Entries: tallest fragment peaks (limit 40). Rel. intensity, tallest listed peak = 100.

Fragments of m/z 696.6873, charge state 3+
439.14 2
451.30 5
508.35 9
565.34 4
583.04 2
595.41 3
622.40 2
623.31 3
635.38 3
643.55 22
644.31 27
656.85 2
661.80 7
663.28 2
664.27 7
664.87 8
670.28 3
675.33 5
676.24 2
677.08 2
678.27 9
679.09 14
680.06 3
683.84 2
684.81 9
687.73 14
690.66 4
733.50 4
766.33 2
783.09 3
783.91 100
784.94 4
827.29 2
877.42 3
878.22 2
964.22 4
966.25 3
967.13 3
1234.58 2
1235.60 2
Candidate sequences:
  (+304.21)-ASGTQGASEDNSGGGGK(+304.21) 90%
Elemental formula: C71[13C]14H140N22[15N]4O34; Calculated monoisotopic mass: 2087.0376 Da; Precursor mass error: +1.2 ppm; Matched intensity: 9%; Backbone bonds with an ion: 7 of 16; From protein: Retinoic acid-induced protein 1 (RAI1, Q7Z5J4); Species: Homo sapiens; Residues the ladder does not order: A1-Q5, G6-A7, S8-N11, S12-G13
Peaks accounted for:
* 508.35 = y2+
* 451.30 = y1+
* 565.34 = y3+
* 670.28 = y12++
* 877.42 = b7+
* 622.40 = y4+
* 766.33 = y6+

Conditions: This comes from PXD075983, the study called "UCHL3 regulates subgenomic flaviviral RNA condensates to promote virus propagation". The sample under study is from Homo sapiens. Recorded for this sample: strain: HEK293; material: streptavidin pulldown of cell lysate; extract: biotinylated proteins (BASU proximity labelling, streptavidin enrichment); mixed conditions: ZIKV sfRNA-BoxB or control RNA motif, Zika virus or mock infection. The digest was prepared with trypsin. The spectra come from Q Exactive HF, and fragmentation was by CID. Fragments were measured at unit resolution, so match them within 0.5 m/z.